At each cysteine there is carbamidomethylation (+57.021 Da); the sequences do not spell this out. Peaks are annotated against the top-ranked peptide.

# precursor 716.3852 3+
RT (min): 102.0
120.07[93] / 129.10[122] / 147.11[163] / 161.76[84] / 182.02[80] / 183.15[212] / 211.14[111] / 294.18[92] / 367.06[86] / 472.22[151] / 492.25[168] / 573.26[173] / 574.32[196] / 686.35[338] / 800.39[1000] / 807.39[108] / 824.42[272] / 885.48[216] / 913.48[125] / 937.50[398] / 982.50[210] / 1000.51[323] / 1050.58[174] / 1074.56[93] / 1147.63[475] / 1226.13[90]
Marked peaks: y1 (147.11), y2 (294.18), y7 (824.42), y8 (937.50), y9 (1050.58), y10 (1147.63), y10++ (574.32), b4 (472.22), b5 (573.26), b6 (686.35), b7 (800.39), b8 (913.48), b9 (1000.51), y1-H2O (129.10), y7-NH3 (807.39), b9-H2O (982.50), b9-NH3++ (492.25), a8 (885.48), internal-PI-CO (183.15), internal-PI (211.14)
Call: AREDTLNISPILNDTSIFK (confident)
Mods: none | Precursor mass error: +3.2 ppm | Intensity explained: 91% | Bonds covered: 11 of 18 | Protein match: Nuclear pore complex protein (LOC113505821, A0A7E5WVA0) | Position in protein: 29-47 | Measured neutral mass: 2146.134 Da | Residues whose order the peaks leave open: A1-D4, N13-I17

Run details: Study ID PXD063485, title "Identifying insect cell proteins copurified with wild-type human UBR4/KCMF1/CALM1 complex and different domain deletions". The sample originates from Trichoplusia ni. The sample: strain: High Five cells; material: purified recombinant human UBR4/KCMF1/CALM1 complex with copurified insect proteins; extract: HisTrap affinity and size-exclusion purification. The peptides come from proteins digested with trypsin. Fragmentation by HCD; spectra measured on Orbitrap Exploris 480.